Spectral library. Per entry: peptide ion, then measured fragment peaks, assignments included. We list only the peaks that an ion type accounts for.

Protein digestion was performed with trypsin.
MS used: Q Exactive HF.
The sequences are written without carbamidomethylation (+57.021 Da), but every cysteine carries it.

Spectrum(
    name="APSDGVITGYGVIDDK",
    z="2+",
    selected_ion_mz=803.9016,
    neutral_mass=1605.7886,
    moz=np.array([129.102, 130.087, 136.076, 141.102, 147.113, 157.097, 169.097, 185.092, 215.139, 244.130, 256.129, 260.088, 262.140, 272.125, 282.108, 300.119, 357.139, 359.155, 371.155, 377.167, 379.160, 456.208, 472.242, 490.252, 499.250, 509.233, 527.245, 569.295, 589.321, 646.340, 809.403, 866.422, 949.458, 967.470, 1080.556, 1179.629, 1236.646, 1351.670, 1438.710]),
    abundance=np.array([57, 24, 29, 75, 44, 20, 64, 27, 12, 14, 20, 14, 82, 16, 22, 69, 44, 23, 29, 69, 13, 55, 11, 77, 76, 13, 38, 14, 17, 57, 23, 66, 14, 100, 85, 11, 23, 12, 23]),
    assignment=["y_1-H2O", "y_1-NH3", "Imm-Y", "a_2", "y_1", "internal GV", "b_2", "internal PS", "internal IT", "y_2-H2O", "b_3", "internal SDG", "y_2", "internal DGV", "internal PSD-H2O", "internal PSD", "internal PSDG", "y_3-H2O", "b_4", "y_3", "internal TGYG", "internal PSDGV", "y_4-H2O", "y_4", "a_6", "b_6-H2O", "b_6", "internal PSDGVI", "y_5", "y_6", "y_7", "y_8", "y_9-H2O", "y_9", "y_10", "y_11", "y_12", "y_13", "y_14"]
)
Estimated confidence: very strong